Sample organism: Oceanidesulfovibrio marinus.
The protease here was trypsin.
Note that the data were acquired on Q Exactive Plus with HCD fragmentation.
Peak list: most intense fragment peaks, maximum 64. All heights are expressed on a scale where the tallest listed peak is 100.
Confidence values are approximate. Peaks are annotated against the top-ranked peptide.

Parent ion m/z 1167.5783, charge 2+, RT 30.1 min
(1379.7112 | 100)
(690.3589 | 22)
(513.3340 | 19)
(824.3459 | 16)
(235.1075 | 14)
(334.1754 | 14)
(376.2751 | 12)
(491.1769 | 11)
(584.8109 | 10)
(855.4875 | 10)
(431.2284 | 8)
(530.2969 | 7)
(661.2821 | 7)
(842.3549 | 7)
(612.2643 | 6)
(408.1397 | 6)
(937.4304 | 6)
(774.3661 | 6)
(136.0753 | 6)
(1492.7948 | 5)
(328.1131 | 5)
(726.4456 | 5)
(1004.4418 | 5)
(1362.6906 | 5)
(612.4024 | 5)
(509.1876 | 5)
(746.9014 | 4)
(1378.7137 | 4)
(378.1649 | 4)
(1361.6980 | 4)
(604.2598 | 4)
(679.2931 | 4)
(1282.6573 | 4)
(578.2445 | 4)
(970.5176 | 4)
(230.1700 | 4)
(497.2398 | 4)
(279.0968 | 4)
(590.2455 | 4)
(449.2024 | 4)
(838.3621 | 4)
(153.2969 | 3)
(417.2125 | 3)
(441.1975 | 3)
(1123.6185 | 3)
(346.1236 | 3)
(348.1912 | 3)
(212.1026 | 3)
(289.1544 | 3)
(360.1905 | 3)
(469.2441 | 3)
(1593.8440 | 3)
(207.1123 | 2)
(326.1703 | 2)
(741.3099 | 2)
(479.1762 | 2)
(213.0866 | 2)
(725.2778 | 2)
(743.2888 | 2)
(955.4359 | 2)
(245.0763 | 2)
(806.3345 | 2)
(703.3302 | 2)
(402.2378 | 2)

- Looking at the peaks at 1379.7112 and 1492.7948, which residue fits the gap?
  The gap comes to 113.0836. The residue that fits is leucine or isoleucine (L/I), residue mass 113.0841.

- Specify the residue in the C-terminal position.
  Lysine, i.e. K.

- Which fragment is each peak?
  136.08 imm Y, 207.11 a2, 212.10 internal PN, 230.17 tag ion, 235.11 b2, 245.08 internal DE, 279.10 internal YD, 328.11 internal DET-18, 334.18 b3, 346.12 internal DET, 376.28 y1, 378.16 internal VYD, 408.14 internal YDE, 449.20 internal AVYD, 469.24 a4, 497.24 b4, 509.19 internal YDET, 513.33 y2, 612.26 b5, 612.40 y3, 690.36 y10^2+, 726.45 y4, 741.31 b6, 746.90 y11^2+, 824.35 b7-18, 842.35 b7, 855.49 y5, 937.43 b8-18, 955.44 b8, 970.52 y6, 1282.66 y9, 1361.70 y10-18, 1362.69 y10-17, 1379.71 y10, 1492.79 y11, 1593.84 y12

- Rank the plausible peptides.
  1. YAVYDETIPNPTDENVHK[TMT6plex], 99%

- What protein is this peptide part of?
  Iron-containing alcohol dehydrogenase (DQK91_21595, A0A6P1Z9T4), residues 66 to 83.

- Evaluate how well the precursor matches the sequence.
  The expected m/z is 1167.5762, making the error +1.8 ppm.

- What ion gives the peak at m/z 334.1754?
  At m/z 334.1754 the ion is b3, which denotes the first 3 residues (YAV), charge 1+.